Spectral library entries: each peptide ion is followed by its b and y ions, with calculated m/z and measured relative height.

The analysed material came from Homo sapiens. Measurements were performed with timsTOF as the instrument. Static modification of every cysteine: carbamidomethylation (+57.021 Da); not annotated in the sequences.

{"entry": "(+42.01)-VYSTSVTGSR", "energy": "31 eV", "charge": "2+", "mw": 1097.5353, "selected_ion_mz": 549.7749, "peaks": [[305.150, 13, "b2"], [319.172, 19, "y3"], [392.182, 16, "b3"], [420.220, 14, "y4"], [519.289, 15, "y5"], [580.261, 20, "b5"], [606.321, 14, "y6"], [707.368, 12, "y7"], [794.400, 100, "y8"], [924.431, 12, "b9"], [957.464, 15, "y9"]]}

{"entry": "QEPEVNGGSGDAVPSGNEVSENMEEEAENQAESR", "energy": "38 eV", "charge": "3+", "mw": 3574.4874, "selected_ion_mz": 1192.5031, "peaks": [[462.231, 44, "y4"], [484.204, 32, "b4"], [590.289, 27, "y5"], [697.315, 85, "b6"], [704.332, 32, "y6"], [711.794, 30, "y12++"], [754.337, 37, "b7"], [811.358, 82, "b8"], [833.336, 61, "y14++"], [833.375, 47, "y7"], [876.852, 39, "y15++"], [898.390, 42, "b9"], [904.412, 56, "y8"], [1033.454, 43, "y9"], [1047.929, 85, "y18++"], [1070.438, 56, "b11"], [1119.956, 37, "y20++"], [1141.476, 30, "b12"], [1162.497, 37, "y10"], [1168.483, 100, "y21++"], [1218.017, 31, "y22++"], [1240.544, 47, "b13"], [1253.535, 32, "y23++"], [1339.560, 44, "y25++"], [1424.629, 19, "b15"]]}

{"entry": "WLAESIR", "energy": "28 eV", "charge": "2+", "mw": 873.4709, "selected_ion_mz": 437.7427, "peaks": [[288.203, 5, "y2"], [300.171, 14, "b2"], [371.208, 16, "b3"], [375.235, 16, "y3"], [504.278, 29, "y4"], [575.315, 91, "y5"], [688.399, 100, "y6"]]}

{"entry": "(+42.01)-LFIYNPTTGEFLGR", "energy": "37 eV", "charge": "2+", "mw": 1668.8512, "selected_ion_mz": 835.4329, "peaks": [[232.140, 39, "y2"], [303.170, 79, "b2"], [345.224, 31, "y3"], [416.254, 83, "b3"], [492.293, 13, "y4"], [579.318, 18, "b4"], [621.336, 8, "y5"], [678.357, 28, "y6"], [693.361, 26, "b5"], [779.405, 35, "y7"], [790.413, 17, "b6"], [880.452, 38, "y8"], [977.505, 100, "y9"], [992.509, 8, "b8"], [1049.530, 17, "b9"], [1091.548, 23, "y10"], [1254.611, 11, "y11"], [1367.695, 19, "y12"]]}

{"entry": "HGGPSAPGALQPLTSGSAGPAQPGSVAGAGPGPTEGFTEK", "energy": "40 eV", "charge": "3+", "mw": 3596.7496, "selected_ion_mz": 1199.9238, "peaks": [[507.231, 39, "b6"], [604.284, 31, "b7"], [829.905, 100, "y18++"], [845.426, 49, "b10"], [893.934, 61, "y19++"], [908.436, 39, "y8"], [970.485, 51, "b22++"], [973.485, 34, "b11"], [1062.510, 28, "y10"], [1091.038, 74, "b25++"], [1119.532, 88, "y11"], [1140.572, 54, "b26++"], [1190.569, 54, "y12"], [1240.120, 52, "b29++"], [1247.590, 49, "y13"], [1313.143, 30, "y29++"], [1428.723, 35, "b16"], [1611.284, 59, "b37++"]]}

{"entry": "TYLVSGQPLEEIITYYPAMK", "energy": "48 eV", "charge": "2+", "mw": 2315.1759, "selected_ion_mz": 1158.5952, "peaks": [[265.118, 42, "b2"], [278.153, 16, "y2"], [349.190, 14, "y3"], [378.202, 50, "b3"], [446.243, 24, "y4"], [477.271, 62, "b4"], [564.303, 23, "b5"], [609.307, 33, "y5"], [621.324, 12, "b6"], [749.383, 100, "b7"], [772.370, 21, "y6"], [846.436, 7, "b8"], [873.417, 31, "y7"], [959.520, 7, "b9"], [986.502, 13, "y8"], [1088.562, 34, "b10"], [1099.586, 14, "y9"], [1228.628, 10, "y10"], [1330.689, 24, "b12"], [1357.671, 17, "y11"], [1443.773, 19, "b13"], [1567.808, 13, "y13"]]}